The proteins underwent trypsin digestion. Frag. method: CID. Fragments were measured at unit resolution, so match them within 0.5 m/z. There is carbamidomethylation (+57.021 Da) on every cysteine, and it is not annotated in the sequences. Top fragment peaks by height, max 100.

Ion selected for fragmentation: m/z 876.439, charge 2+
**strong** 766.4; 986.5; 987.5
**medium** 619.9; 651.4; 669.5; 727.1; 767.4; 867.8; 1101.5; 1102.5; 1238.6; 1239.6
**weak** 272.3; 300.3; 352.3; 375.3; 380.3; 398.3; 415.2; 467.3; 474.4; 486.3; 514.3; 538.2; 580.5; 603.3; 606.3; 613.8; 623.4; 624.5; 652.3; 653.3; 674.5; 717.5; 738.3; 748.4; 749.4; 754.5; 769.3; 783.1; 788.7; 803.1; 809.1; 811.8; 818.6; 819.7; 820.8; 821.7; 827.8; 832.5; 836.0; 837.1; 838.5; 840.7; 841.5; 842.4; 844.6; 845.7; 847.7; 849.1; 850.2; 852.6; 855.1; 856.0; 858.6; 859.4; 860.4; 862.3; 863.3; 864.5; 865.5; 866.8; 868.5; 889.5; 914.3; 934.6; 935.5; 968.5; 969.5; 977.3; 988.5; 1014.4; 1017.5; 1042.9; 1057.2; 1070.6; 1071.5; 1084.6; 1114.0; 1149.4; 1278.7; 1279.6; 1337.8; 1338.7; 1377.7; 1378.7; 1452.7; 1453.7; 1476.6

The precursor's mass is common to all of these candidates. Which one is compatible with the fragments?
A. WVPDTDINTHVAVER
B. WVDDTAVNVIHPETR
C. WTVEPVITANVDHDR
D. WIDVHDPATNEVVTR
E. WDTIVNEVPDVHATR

D, peptide WIDVHDPATNEVVTR. Matched b and y fragment ions: 6 for A, 4 for B, 1 for C, 27 for D and 4 for E.

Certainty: secure, 99%
Marked peaks: 474.4 y4 | 717.5 y6 | 818.6 y7 | 889.5 y8 | 986.5 y9 | 1101.5 y10 | 1238.6 y11 | 619.9 y11(2+) | 1337.8 y12 | 669.5 y12(2+) | 1452.7 y13 | 727.1 y13(2+) | 300.3 b2 | 415.2 b3 | 514.3 b4 | 651.4 b5 | 766.4 b6 | 863.3 b7 | 934.6 b8 | 968.5 y9-18 | 969.5 y9-17 | 1084.6 y10-17 | 748.4 b6-18 | 272.3 a2 | 486.3 a4 | 623.4 a5 | 738.3 a6 | 867.8 parent-18(2+) | 652.3 b5+i | 767.4 b6+i | 935.5 b8+i | 987.5 y9+i | 1102.5 y10+i | 1239.6 y11+i | 1338.7 y12+i | 1453.7 y13+i